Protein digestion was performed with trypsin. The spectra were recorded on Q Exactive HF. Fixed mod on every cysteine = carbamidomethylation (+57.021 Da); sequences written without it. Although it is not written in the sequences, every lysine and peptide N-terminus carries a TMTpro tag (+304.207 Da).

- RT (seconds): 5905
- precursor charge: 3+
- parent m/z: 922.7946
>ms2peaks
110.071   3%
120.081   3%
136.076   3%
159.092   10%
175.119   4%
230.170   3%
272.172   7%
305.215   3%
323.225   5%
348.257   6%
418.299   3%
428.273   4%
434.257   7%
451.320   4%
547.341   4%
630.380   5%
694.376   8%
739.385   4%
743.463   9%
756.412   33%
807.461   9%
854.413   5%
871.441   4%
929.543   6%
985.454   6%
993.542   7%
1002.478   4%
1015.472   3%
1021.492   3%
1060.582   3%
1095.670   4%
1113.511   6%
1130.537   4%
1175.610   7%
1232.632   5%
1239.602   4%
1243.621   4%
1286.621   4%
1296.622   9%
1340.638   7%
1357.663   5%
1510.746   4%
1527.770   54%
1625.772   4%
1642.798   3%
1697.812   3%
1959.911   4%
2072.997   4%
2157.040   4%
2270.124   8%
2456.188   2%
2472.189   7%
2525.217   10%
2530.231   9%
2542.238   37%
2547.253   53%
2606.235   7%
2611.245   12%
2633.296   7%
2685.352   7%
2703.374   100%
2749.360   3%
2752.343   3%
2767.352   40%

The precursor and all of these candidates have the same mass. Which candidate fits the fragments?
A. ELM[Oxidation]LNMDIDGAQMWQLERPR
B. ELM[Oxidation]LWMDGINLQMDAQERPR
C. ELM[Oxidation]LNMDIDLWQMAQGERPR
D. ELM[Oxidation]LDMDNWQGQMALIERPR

(B)
The counts of b and y ions that match are 11 for A, 20 for B, 10 for C and 10 for D.

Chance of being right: 0.99
Interpreted peaks: immonium W 159.092; y1 175.119; y2 272.172; tag ion 305.215; y3 428.273; b1 434.257; b2 547.341; b3-CH4SO 630.380; b3 694.376; y6-NH3 739.385; b4-CH4SO 743.463; y6 756.412; b4 807.461; y7-NH3 854.413; y7 871.441; b5-CH4SO 929.543; y8-NH3 985.454; b5 993.542; y8 1002.478; b6-CH4SO 1060.582; y9-NH3 1113.511; y9 1130.537; b7-CH4SO 1175.610; b8-CH4SO 1232.632; b7 1239.602; y10 1243.621; b8 1296.622; y11-NH3 1340.638; y11 1357.663; y13-NH3 1510.746; y13 1527.770; y14-NH3 1625.772; y14 1642.798; y16 1959.911; y17 2072.997